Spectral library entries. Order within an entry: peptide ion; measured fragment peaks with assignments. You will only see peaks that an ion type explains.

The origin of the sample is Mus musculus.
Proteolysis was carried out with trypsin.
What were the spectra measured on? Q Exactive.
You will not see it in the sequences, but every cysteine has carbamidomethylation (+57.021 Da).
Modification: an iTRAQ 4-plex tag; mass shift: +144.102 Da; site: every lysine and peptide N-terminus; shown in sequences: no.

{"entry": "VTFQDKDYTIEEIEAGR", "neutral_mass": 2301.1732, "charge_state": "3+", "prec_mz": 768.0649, "mz": [120.081,136.076,145.108,158.093,175.119,216.182,244.177,303.178,545.305,561.806,674.348,684.858,693.862,735.378,784.410,803.391,916.473,1017.520,1030.010,1180.584], "intensity": [352,395,999,236,947,211,264,538,341,431,364,241,218,928,516,403,238,331,231,445], "annotation": ["immonium F","immonium Y","tag ion","y1-NH3","y1","a1","b1","y3","y5","b7 2+","y6","b9-H2O 2+","b9 2+","b5","y12 2+","y7","y8","y9","y16 2+","y10"]}
Confidence: 99%

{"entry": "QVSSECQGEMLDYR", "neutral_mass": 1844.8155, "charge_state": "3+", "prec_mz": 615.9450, "mz": [102.055,133.043,136.076,145.109,158.092,175.119,273.168,289.097,321.156,338.182,372.237,441.258,453.209,459.269,528.290,546.301,566.294,657.333,675.344,697.334,826.377,835.376,883.398,994.431], "intensity": [70,220,68,128,67,229,287,58,93,999,183,112,119,179,206,130,126,143,282,237,81,58,317,80], "annotation": ["immonium E","immonium C(cam)","immonium Y","tag ion","y1-NH3","y1","b1","internal CQ","y2-NH3","y2","b2","b3-H2O","y3","b3","b4-H2O","b4","y4","b5-H2O","b5","y5","y6","b6","y7","y8-NH3"]}
Confidence: 99%